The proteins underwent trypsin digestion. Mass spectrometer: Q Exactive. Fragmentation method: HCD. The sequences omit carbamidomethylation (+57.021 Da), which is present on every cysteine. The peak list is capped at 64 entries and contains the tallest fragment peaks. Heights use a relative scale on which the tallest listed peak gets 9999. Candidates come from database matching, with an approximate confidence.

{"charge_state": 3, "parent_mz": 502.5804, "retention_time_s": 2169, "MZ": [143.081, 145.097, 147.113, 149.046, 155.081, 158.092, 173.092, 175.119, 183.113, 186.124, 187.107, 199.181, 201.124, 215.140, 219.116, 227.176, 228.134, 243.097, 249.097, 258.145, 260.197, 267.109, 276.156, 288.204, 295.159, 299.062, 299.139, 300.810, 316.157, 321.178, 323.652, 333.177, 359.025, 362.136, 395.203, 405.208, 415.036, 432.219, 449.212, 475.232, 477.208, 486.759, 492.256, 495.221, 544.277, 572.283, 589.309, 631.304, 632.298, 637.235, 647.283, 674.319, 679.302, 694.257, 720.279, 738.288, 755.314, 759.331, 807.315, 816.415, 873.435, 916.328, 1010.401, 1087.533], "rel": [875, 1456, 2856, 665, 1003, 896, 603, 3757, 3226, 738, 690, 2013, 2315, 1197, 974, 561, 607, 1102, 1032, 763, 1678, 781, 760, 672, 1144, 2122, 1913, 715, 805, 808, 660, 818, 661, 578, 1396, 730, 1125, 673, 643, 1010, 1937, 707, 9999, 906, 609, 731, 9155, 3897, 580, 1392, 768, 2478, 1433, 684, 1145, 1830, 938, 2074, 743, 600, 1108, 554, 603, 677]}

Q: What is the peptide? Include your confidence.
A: ATM(+15.99)VDVGGKPETER
ID confidence: 0.99

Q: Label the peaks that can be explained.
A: 145.097 [a2+], 155.081 [b2-H2O+], 158.092 [y1-NH3+], 173.092 [b2+], 175.119 [y1+], 316.157 [y5++], 405.208 [y3+], 486.759 [y9++], 544.277 [y10++], 631.304 [y5+], 816.415 [y7+], 873.435 [y8+], 1087.533 [y10+]
Probably mixed in: EVEHCTCPPGYR (3+, m/z 502.22): 395.203 [y3+], 492.256 [y4+], 495.221 [b4+], 589.309 [y5+], 916.328 [b7+]